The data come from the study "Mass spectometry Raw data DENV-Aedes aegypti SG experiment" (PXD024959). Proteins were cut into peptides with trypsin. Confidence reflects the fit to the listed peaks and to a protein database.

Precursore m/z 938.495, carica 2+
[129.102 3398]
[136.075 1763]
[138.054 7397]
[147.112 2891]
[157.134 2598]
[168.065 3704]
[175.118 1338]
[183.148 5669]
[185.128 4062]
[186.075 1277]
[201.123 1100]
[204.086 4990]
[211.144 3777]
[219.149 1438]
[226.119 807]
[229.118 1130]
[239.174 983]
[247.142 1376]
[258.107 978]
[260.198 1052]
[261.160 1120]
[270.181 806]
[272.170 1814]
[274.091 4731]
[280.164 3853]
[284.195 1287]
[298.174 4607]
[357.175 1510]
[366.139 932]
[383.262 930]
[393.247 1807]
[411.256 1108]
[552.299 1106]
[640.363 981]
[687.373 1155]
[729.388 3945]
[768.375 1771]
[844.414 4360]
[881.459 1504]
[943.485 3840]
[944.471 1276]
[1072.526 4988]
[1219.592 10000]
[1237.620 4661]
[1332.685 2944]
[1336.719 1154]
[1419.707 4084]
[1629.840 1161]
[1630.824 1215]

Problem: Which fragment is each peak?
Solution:
175.118 y(1) +R
272.170 y(2) +P
729.388 y(7)
844.414 y(8) +D
943.485 y(9) +V
1072.526 y(10) +E
1219.592 y(11) +F
1332.685 y(12) +I
1419.707 y(13) +S
1629.840 y(15) +PL
247.142 b(2) +VF
219.149 a(2)
280.164 int. PLS-H2O
298.174 int. PLS
411.256 int. PLSI
687.373 int. PLSIFE

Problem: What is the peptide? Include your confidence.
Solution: VFPLSIFEVDSSSPVPR
Conf.: 0.99
Competing matches: none

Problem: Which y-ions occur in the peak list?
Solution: y1, y2, y7, y8, y9, y10, y11, y12, y13 and y15.

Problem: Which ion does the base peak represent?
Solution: Peak m/z 1219.592 -> y(11): the last 11 residues (FEVDSSSPVPR), charge 1+.